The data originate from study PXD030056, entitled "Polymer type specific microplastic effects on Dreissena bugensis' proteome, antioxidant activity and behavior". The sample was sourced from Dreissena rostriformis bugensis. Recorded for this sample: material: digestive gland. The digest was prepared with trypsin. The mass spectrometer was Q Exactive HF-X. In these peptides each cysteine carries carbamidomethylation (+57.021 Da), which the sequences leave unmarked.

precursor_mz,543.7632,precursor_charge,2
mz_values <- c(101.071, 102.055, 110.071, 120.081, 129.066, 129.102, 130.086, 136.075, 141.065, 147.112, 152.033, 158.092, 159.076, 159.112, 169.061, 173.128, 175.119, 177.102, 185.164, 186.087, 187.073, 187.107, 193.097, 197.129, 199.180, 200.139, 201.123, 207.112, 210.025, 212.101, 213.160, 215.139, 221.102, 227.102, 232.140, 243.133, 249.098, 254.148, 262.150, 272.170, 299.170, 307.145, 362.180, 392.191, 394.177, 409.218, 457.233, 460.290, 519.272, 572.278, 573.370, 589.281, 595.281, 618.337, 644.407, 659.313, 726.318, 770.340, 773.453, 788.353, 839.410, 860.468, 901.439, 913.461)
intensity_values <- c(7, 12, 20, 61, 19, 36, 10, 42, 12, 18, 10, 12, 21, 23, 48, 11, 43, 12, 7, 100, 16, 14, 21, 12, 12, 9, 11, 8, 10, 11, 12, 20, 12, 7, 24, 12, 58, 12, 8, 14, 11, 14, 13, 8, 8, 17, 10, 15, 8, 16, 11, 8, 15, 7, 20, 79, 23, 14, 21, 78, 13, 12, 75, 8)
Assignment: GQLESYFSR (high)
Precursor neutral mass: 1085.512 Da
Matched peaks:
* 186.087 = b2
* 659.313 = y5
* 788.353 = y6
* 901.439 = y7
* 120.081 = immonium F
* 169.061 = b2-NH3
* 175.119 = y1
* 136.075 = immonium Y
* 215.139 = int LE-CO
* 409.218 = y3
* 572.278 = y4
* 770.340 = y6-H2O
* 102.055 = immonium E
* 243.133 = int LE
* 158.092 = a2
* 299.170 = b3
* 392.191 = y3-NH3
* 262.150 = y2
* 101.071 = immonium Q